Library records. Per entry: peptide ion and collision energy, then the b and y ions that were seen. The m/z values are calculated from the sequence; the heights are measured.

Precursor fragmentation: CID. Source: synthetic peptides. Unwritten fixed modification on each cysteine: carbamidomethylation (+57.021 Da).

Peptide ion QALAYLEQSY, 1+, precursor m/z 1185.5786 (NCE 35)
384.224 ... 0.010 b4
397.172 ... 0.070 y3
526.214 ... 0.060 y4
547.287 ... 0.120 b5
639.298 ... 0.140 y5
660.372 ... 0.300 b6
789.414 ... 0.430 b7
802.362 ... 0.270 y6
873.399 ... 0.190 y7
917.473 ... 0.730 b8
986.483 ... 0.620 y8
1004.505 ... 1.000 b9
1057.520 ... 0.020 y9

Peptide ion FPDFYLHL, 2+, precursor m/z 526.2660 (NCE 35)
245.128 ... 0.130 b2
269.161 ... 0.070 y2
346.692 ... 0.010 y5^2+
360.155 ... 0.070 b3
382.245 ... 0.050 y3
404.205 ... 0.080 y6^2+
452.732 ... 1.000 y7^2+
460.719 ... 0.560 b7^2+
507.224 ... 0.050 b4
545.308 ... 0.090 y4
670.287 ... 0.030 b5
692.377 ... 0.110 y5
783.371 ... 0.120 b6
807.404 ... 0.460 y6
904.456 ... 0.150 y7
920.430 ... 0.060 b7

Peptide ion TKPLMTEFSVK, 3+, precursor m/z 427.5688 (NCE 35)
147.113 ... 0.047 y1
230.150 ... 0.344 b2
240.644 ... 0.031 y4^2+
246.181 ... 0.031 y2
286.167 ... 0.234 b5^2+
305.166 ... 0.031 y5^2+
333.213 ... 0.094 y3
336.691 ... 0.203 b6^2+
355.690 ... 0.438 y6^2+
401.212 ... 0.156 b7^2+
440.287 ... 0.109 b4
474.747 ... 0.031 b8^2+
480.282 ... 0.469 y4
518.263 ... 1.000 b9^2+
526.278 ... 0.594 y9^2+
567.797 ... 0.047 b10^2+
571.327 ... 0.234 b5
590.326 ... 0.016 y10^2+
609.324 ... 0.297 y5
672.375 ... 0.047 b6
710.372 ... 0.562 y6

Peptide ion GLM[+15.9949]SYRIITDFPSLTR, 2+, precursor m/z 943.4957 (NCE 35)
573.336 ... 0.020 y5
659.878 ... 0.020 y11^2+
720.404 ... 1.000 y6
784.925 ... 0.020 y13^2+
835.431 ... 0.020 y7
914.985 ... 0.020 y15^2+
936.479 ... 0.010 y8
1049.563 ... 0.020 y9
1162.647 ... 0.030 y10
1166.587 ... 0.670 b10
1313.656 ... 0.040 b11

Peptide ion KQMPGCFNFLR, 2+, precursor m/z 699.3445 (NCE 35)
257.161 ... 0.030 b2
288.203 ... 0.040 y2
388.201 ... 0.110 b3
435.271 ... 0.030 y3
505.747 ... 0.310 y8^2+
542.276 ... 0.020 b5
549.314 ... 0.040 y4
555.747 ... 0.020 b9^2+
571.268 ... 0.100 y9^2+
612.289 ... 0.010 b10^2+
635.297 ... 0.670 y10^2+
849.375 ... 0.020 b7
856.413 ... 0.040 y6
913.435 ... 0.070 y7
963.418 ... 0.020 b8
1010.488 ... 1.000 y8
1110.486 ... 0.010 b9
1141.528 ... 0.400 y9
1223.570 ... 0.030 b10
1269.587 ... 0.120 y10

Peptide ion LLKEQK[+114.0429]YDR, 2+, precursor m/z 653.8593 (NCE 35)
290.146 ... 0.020 y2
355.270 ... 0.020 b3
453.209 ... 0.080 y3
484.313 ... 0.110 b4
540.775 ... 1.000 y7^2+
566.803 ... 0.010 b8^2+
597.317 ... 0.310 y8^2+
612.372 ... 0.040 b5
695.347 ... 0.090 y4
823.406 ... 0.220 y5
854.509 ... 0.060 b6
952.448 ... 0.380 y6
1017.573 ... 0.030 b7
1080.543 ... 0.120 y7
1132.600 ... 0.100 b8